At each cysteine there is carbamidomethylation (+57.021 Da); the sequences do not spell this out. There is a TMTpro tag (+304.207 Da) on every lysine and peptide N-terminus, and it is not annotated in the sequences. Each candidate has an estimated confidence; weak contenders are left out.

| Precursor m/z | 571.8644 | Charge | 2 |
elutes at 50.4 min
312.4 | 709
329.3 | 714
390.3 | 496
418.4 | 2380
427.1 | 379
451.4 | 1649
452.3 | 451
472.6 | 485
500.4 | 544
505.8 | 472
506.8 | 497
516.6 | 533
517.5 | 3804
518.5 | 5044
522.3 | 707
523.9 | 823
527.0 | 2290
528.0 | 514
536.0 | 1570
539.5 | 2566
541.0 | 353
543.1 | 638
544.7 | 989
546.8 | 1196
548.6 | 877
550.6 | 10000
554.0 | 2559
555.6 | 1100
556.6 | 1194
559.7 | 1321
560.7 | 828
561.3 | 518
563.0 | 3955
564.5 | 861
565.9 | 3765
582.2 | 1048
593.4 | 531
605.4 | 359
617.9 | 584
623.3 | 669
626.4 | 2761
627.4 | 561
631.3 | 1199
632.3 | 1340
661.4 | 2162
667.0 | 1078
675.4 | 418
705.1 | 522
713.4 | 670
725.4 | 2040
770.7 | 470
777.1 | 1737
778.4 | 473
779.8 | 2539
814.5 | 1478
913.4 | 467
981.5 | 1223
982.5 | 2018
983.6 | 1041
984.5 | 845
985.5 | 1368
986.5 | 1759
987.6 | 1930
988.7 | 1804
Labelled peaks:
- 329.3: y3
- 390.3: a1
- 418.4: b1
- 517.5: b2
- 563.0: p-18^2
- 626.4: y6
- 627.4: y6 iso1
- 713.4: b4
- 725.4: y7
- 814.5: b5
Best match: LVPVTPGR, 0.90
Mods: only the fixed ones; Theoretical neutral mass: 1141.7144 Da; Precursor error: -0.1 ppm; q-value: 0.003; Protein's organism: Homo sapiens; Neutral mass: 1141.714 Da; Order taken from the database: P3-V4, P6-R8

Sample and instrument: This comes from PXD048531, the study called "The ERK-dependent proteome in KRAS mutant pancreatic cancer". Taxonomy: Homo sapiens. Experimental condition: material: cultured cells; health: pancreatic ductal adenocarcinoma (KRAS mutant); extract: total peptides (global proteome); multiplexed conditions: SCH772984 1 uM vs vehicle (DMSO), 1 h and 24 h; fraction: 15. Proteolysis was carried out with trypsin. The instrument was Orbitrap Fusion Lumos, and the fragmentation method was CID. Fragment masses are of low resolution, good to about 0.5 m/z.